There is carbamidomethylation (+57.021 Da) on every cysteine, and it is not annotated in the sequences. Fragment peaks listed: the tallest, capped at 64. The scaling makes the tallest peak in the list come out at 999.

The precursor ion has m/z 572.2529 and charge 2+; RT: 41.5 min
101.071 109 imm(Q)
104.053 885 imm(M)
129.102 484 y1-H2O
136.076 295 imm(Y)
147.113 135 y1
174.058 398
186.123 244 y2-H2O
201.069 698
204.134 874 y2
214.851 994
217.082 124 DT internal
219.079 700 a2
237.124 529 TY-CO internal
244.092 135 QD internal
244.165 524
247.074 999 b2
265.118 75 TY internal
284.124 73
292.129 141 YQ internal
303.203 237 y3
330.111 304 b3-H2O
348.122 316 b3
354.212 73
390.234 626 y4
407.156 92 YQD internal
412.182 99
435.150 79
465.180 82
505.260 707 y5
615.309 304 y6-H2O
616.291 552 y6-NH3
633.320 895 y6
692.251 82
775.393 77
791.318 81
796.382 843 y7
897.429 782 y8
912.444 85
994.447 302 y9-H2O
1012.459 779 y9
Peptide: MDTYQDSVGK 99%
Mods: none | Share of listed intensity explained: 79% | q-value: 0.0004 | Residues whose order the peaks leave open: none

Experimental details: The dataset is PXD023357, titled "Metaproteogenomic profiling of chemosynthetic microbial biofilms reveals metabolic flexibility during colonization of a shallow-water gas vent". Proteolytic enzyme: trypsin.